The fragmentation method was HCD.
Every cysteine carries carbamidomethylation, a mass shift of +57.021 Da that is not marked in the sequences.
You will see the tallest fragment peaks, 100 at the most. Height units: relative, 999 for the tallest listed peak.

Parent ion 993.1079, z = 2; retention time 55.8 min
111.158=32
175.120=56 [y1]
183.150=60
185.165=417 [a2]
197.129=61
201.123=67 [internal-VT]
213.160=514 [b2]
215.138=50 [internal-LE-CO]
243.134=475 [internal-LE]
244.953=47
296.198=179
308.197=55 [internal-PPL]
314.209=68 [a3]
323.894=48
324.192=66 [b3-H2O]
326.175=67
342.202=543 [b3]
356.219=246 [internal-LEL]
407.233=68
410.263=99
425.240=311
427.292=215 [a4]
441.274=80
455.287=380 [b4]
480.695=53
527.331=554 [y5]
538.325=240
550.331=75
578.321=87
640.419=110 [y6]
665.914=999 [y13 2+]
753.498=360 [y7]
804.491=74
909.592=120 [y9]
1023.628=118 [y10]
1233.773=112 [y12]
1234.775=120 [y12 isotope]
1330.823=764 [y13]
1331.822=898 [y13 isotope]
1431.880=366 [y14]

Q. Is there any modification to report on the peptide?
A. No modification to report.

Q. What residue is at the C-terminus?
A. Arginine (R).

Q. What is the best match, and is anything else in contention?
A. VLELVTPPLNGVILPGVVR, probability 0.99

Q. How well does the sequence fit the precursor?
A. -3.6 ppm, based on a calculated m/z of 993.1115.

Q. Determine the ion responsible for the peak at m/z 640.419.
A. The peak at m/z 640.419 comes from y6, that is, the last 6 residues (LPGVVR), charge 1+.

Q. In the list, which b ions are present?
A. b2, b3 and b4.